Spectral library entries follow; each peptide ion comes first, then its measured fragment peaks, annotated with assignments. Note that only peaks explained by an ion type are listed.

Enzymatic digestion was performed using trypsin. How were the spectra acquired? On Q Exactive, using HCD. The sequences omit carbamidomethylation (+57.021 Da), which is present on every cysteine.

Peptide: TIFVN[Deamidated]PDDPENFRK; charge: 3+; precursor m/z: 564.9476
120.081 33 immonium F
129.102 5 y1-H2O
130.086 2 y1-NH3
147.113 4 y1
185.092 6 internal N[Deamidated]P-CO
187.144 100 a2
197.128 2 b2-H2O
213.087 7 internal N[Deamidated]P
215.139 21 b2
219.149 30 internal FV-CO
247.144 10 internal FV
303.214 1 y2
328.114 21 internal N[Deamidated]PD
362.171 9 internal FVN[Deamidated]
362.206 3 b3
395.714 11 y6 2+
443.141 9 internal N[Deamidated]PDD
450.282 1 y3
453.227 4 y7 2+
550.262 2 y9-H2O 2+
559.267 31 y9 2+
608.272 1 y10-NH3 2+
616.781 7 y10 2+
693.367 3 y5
739.847 3 y12 2+
740.348 5 y12 2+ iso1
773.394 2 y6-NH3
790.420 42 y6
903.409 10 b8
905.446 7 y7
1020.474 6 y8
1117.527 16 y9
1232.554 6 y10
Probability correct: 99%